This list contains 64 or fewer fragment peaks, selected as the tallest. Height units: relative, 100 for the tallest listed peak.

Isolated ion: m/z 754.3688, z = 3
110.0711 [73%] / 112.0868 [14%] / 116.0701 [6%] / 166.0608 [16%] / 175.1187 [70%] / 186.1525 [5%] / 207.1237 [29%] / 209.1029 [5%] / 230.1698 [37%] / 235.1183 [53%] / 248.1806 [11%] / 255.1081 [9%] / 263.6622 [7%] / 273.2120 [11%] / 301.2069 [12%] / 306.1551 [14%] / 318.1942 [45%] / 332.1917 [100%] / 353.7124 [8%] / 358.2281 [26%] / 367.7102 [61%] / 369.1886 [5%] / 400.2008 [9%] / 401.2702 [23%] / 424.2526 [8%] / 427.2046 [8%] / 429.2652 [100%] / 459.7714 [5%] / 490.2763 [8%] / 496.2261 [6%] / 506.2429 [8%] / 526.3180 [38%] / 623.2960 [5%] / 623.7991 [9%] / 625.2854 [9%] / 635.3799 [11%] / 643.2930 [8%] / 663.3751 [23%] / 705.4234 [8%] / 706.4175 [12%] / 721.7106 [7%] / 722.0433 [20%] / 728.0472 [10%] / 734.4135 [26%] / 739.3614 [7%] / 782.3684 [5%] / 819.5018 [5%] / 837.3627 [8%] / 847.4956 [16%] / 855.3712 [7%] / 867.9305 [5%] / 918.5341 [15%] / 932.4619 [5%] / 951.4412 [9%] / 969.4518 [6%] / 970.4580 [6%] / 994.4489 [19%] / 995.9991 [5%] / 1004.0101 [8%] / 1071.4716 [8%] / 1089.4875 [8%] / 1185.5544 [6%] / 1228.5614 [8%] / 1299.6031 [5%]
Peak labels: 110.07 (immonium H) | 112.09 (immonium R-NH3) | 175.12 (y1) | 207.12 (PH-CO internal) | 209.10 (HA internal) | 230.17 (cleaved tag) | 235.12 (PH internal) | 273.21 (a1) | 301.21 (b1) | 306.16 (APH internal) | 332.19 (b5^2) | 358.23 (b2) | 367.71 (b6^2) | 369.19 (PDR internal) | 400.20 (y6-H3PO4^2) | 401.27 (a3) | 424.25 (b7^2) | 427.20 (y3) | 429.27 (b3) | 459.77 (b8^2) | 490.28 (PHALA internal) | 496.23 (y4-H3PO4) | 506.24 (y8-H3PO4^2) | 526.32 (b4) | 623.30 (y10-H3PO4^2) | 635.38 (a5) | 643.29 (y5-H3PO4) | 663.38 (b5) | 706.42 (a6) | 721.71 (p-H3PO4^3) | 734.41 (b6) | 819.50 (a7) | 847.50 (b7) | 867.93 (y15-H3PO4^2) | 918.53 (b8)
Best hit: (+229.16)-AGAPHALAPHPDRFS(+79.97)HDR, almost certain, 99%
Molecular formula: C93[13C]4H147N31[15N]O29P | Calculated monoisotopic mass: 2260.0854 Da | Backbone bonds with an ion: 10 of 17 | Measured neutral mass: 2260.085 Da | Stretches of unproven order: P9-S15, H16-D17

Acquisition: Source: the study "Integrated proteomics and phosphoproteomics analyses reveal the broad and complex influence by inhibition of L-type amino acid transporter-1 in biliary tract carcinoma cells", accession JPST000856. The sample comes from Homo sapiens. Recorded for this sample: strain: HuCCT1; material: biliary tract cancer cells; extract: IMAC phosphopeptide enrichment. The protein sample was treated with trypsin for digestion. MS instrument: Q Exactive.